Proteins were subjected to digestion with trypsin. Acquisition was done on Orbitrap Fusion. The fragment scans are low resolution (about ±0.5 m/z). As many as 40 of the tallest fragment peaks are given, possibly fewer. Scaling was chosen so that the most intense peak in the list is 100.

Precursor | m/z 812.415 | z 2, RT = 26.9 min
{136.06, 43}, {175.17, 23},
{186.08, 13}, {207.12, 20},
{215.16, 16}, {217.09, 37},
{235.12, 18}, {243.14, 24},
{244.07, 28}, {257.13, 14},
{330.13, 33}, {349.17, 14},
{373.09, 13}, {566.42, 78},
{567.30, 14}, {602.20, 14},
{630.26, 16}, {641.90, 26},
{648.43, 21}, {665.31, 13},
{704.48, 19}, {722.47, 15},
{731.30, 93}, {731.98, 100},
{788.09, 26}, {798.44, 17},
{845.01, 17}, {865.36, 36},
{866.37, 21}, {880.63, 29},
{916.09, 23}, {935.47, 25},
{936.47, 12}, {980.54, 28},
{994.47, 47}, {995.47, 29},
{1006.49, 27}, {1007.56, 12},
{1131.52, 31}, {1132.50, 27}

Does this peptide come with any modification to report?
Negative.

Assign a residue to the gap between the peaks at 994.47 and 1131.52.
The residue mass of histidine (H) is 137.06, which matches the gap of 137.05.

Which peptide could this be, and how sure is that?
SELYHESLVFMLR - 99%

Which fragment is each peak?
175.17 is y(1) | 665.31 is y(5) | 865.36 is y(7) | 994.47 is y(8) | 1131.52 is y(9) | 704.48 is y(11)++ | 217.09 is b(2) | 330.13 is b(3) | 630.26 is b(5) | 602.20 is a(5) | 566.42 is y(4) or y(9)++ | 136.06 is immonium Y | 866.37 is y(7) 13C | 995.47 is y(8) 13C | 1132.50 is y(9) 13C